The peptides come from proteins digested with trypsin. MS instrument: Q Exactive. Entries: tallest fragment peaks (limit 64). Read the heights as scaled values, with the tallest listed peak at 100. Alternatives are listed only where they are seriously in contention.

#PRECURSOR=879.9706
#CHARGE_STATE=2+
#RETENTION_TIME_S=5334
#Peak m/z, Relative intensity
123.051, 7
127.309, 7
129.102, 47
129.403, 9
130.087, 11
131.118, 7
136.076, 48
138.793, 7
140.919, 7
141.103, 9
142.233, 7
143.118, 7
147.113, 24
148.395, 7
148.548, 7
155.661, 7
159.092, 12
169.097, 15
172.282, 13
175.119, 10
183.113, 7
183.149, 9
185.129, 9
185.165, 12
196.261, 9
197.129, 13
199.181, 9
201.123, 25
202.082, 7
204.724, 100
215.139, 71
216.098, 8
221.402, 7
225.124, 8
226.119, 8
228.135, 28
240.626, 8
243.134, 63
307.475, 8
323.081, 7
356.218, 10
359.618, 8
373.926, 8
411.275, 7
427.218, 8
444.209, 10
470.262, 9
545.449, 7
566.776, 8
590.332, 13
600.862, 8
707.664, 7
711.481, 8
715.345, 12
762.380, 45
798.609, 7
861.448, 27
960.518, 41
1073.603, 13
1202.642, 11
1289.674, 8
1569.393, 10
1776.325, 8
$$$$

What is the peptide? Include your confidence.
EILNSEIVVGDLCQVK
How sure: 99%

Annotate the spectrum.
129.102 y1-H2O, 130.087 y1-NH3, 147.113 y1, 215.139 a2, 225.124 b2-H2O, 243.134 b2, 356.218 b3, 444.209 int. LNSE, 470.262 b4, 590.332 y5, 762.380 y7, 861.448 y8, 960.518 y9, 1073.603 y10, 1202.642 y11, 1289.674 y12

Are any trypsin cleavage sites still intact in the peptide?
No site was missed.

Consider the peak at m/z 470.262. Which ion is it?
m/z 470.262 corresponds to b4, i.e. the first 4 residues (EILN), charge 1+.

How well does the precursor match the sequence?
A theoretical m/z of 879.9689 puts the error at +1.9 ppm.

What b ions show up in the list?
b2, b3 and b4.